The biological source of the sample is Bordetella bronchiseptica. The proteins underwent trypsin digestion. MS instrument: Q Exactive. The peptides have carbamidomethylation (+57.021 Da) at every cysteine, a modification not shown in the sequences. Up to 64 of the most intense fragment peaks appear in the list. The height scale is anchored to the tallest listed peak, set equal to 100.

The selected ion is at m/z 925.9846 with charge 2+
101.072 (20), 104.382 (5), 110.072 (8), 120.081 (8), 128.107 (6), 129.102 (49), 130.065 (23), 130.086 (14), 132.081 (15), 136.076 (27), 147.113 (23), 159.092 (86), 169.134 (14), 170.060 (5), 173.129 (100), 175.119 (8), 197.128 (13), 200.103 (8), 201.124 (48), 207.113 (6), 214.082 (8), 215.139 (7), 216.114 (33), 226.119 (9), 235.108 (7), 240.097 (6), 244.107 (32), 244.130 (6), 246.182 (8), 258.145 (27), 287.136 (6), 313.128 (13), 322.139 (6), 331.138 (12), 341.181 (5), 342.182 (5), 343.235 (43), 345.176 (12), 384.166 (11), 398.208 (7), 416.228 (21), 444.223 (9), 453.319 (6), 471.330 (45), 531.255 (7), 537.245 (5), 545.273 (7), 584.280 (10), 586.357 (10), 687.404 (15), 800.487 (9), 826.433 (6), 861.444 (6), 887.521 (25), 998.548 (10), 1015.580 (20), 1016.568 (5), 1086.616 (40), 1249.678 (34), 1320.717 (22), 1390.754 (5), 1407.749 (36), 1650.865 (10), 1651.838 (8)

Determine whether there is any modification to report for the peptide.
No, nothing to report.

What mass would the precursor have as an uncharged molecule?
Taking the proton mass 1.00728 off the m/z and then multiplying by 2 gives 1849.955 Da.

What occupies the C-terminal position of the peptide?
Lysine, K.

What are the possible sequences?
TVGWSAYAQSLTDKPVK (almost certain)

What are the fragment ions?
173.129 is a2, 159.092 is immonium W, 129.102 is y1-H2O, 201.124 is b2, 471.330 is y4, 343.235 is y3, 1086.616 is y10, 1407.749 is y13, 1249.678 is y11, 216.114 is internal GW-CO, 244.107 is internal GW, 258.145 is b3, 136.076 is immonium Y, 887.521 is y8, 147.113 is y1, 1320.717 is y12, 416.228 is a4, 101.072 is immonium Q, 1015.580 is y9, 687.404 is y6, 130.086 is y1-NH3, 169.134 is internal PV-CO, 197.128 is internal PV, 313.128 is internal GWS-H2O, 345.176 is internal TDK, 331.138 is internal GWS, 586.357 is y5, 998.548 is y9-NH3, 584.280 is b6-H2O, 444.223 is b4, 800.487 is y7, 200.103 is internal AQ, 246.182 is y2, 235.108 is internal AY, 215.139 is internal LT, 531.255 is b5, 244.130 is internal DK, 207.113 is internal AY-CO, 287.136 is internal AQS, 453.319 is y4-H2O, 322.139 is internal SAY, 341.181 is internal DKP